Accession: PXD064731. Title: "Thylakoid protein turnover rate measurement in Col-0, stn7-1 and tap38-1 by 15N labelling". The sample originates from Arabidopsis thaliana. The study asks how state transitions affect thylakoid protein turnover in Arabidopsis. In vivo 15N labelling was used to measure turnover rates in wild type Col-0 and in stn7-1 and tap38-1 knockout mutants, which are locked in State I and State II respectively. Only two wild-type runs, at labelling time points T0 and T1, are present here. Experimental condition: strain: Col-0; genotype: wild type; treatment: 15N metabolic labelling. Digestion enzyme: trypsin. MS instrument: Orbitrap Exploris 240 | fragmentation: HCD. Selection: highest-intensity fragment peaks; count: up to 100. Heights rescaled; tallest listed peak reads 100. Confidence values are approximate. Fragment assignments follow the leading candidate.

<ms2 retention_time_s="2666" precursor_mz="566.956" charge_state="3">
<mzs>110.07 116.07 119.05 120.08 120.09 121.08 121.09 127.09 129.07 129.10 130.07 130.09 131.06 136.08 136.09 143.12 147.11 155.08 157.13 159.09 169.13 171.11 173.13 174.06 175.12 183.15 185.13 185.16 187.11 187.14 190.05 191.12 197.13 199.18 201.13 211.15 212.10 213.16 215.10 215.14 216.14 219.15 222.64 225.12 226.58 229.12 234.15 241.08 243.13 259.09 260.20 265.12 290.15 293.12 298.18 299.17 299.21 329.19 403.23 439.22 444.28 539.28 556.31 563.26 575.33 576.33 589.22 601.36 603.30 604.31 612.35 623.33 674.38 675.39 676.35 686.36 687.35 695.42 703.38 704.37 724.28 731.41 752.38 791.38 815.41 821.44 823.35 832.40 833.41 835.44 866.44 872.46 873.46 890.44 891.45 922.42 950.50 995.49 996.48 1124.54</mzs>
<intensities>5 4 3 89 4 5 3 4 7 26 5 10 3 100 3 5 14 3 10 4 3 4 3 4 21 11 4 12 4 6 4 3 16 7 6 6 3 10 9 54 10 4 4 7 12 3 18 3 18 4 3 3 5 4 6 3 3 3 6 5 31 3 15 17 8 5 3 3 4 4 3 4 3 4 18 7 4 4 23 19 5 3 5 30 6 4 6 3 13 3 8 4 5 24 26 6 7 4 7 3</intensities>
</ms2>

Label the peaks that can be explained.
136.08 imm(Y); 120.08 imm(F); 444.28 y_4; 129.10 y_1-H2O; 703.38 b_6; 704.37 y_6; 234.15 y_2; 563.26 y_9-H2O 2+; 556.31 b_5; 147.11 y_1; 833.41 y_7; 183.15 internal-PI-CO; 130.09 y_1-NH3; 866.44 b_7; 575.33 y_5; 686.36 b_6-NH3; 996.48 y_8; 211.15 internal-PI; 201.13 internal-IS; 815.41 y_7-H2O; 298.18 internal-PIS; 143.12 internal-GL-CO; 171.11 internal-GL; 687.35 y_6-NH3; 675.39 a_6; 995.49 b_8; 293.12 internal-YE; 259.09 internal-EE; 222.64 y_4 2+; 539.28 b_5-NH3; 1124.54 b_9; 173.13 internal-IS-CO; 121.09 imm(F) isotope; 241.08 internal-EE-H2O; 265.12 internal-YE-CO; 299.21 b_3; 299.17 internal-GLQ

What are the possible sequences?
1. KGLQEFYEEMPISK (99%)
Likely also present: EIVDLC(+57.02)LDR, charge 2, m/z 566.79; its peaks: 175.12 y_1; 243.13 b_2; 290.15 y_2; 403.23 y_3; 676.35 y_5; 791.38 y_6; 890.44 y_7